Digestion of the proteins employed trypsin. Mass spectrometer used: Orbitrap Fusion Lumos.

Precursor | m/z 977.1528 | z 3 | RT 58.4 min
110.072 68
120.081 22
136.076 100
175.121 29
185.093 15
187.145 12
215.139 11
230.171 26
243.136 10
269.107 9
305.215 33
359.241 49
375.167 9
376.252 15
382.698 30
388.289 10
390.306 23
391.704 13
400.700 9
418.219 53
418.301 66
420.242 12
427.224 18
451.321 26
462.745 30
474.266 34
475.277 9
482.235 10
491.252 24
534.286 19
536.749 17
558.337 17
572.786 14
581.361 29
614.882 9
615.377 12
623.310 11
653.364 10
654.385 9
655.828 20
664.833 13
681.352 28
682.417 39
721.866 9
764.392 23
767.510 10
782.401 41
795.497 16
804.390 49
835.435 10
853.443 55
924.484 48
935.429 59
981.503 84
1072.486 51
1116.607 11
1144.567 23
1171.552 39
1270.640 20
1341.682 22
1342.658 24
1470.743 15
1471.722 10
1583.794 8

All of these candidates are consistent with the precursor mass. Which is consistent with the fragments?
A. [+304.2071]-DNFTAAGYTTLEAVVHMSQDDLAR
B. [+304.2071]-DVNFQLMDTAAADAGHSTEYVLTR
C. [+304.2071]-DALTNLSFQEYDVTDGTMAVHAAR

Pick A, [+304.2071]-DNFTAAGYTTLEAVVHMSQDDLAR. b and y ions that find a matching peak: 20 for A, 2 for B and 3 for C.

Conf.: confident
Ion assignments: 136.076 is Y immonium | 981.503 is b7 | 110.072 is H immonium | 935.429 is y8 | 853.443 is b5 | 1072.486 is y9 | 359.241 is y3 | 804.390 is y7 | 924.484 is b6 | 782.401 is b4 | 1171.552 is y10 | 474.266 is y4 | 305.215 is tag ion | 175.121 is y1 | 681.352 is b3 | 1342.658 is b22++ | 1144.567 is b8 | 764.392 is b4-H2O | 120.081 is F immonium | 1341.682 is y12 | 1270.640 is y11 | 534.286 is b2 | 536.749 is y9++ | 420.242 is b1 | 187.145 is TL-CO internal | 215.139 is TL internal | 835.435 is b5-H2O | 243.136 is LE internal | 653.364 is a3 | 269.107 is HM internal | 1583.794 is y14